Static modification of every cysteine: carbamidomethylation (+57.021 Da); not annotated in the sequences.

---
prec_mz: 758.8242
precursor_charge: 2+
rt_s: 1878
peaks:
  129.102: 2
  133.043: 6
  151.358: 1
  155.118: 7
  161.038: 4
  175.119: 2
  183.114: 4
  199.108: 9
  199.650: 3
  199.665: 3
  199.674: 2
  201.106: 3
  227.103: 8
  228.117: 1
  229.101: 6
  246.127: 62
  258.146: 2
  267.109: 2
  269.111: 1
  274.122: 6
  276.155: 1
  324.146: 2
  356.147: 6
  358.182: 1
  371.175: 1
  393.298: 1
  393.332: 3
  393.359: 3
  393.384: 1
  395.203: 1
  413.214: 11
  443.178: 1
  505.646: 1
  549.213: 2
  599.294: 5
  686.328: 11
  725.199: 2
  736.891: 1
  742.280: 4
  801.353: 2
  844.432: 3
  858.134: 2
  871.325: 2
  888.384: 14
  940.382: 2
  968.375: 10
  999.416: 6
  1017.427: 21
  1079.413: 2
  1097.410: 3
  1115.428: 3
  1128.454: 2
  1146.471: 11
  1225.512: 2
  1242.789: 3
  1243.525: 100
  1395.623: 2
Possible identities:
1) CLPEESDSWHEK: 99%
PTMs: only the fixed ones
Cleavages seen: 9 of 11
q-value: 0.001
Source protein: Serine--tRNA ligase (serS, A0A0B7GRK3)
Location: 292-303
Measured neutral mass: 1515.634 Da
Cleavage: one end was not made by the enzyme
Residues the ladder does not order: C1-L2, E11-K12
Ions assigned: 129.10 y1-H2O, 133.04 a1, 199.11 int PE-CO, 227.10 int PE, 246.13 a2, 258.15 y2-H2O, 267.11 int HE, 274.12 b2, 276.16 y2, 324.15 int WH, 356.15 int PEE, 371.18 b3, 395.20 y3-H2O, 413.21 y3, 443.18 int PEES, 599.29 y4, 686.33 y5, 801.35 y6, 888.38 y7, 999.42 y8-H2O, 1017.43 y8, 1128.45 y9-H2O, 1146.47 y9, 1225.51 y10-H2O, 1243.53 y10

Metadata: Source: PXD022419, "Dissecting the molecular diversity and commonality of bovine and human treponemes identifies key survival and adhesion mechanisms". Sample conditions: organism: Treponema phagedenis; material: cell pellet. The peptides result from digestion with trypsin. The instrument was Q Exactive.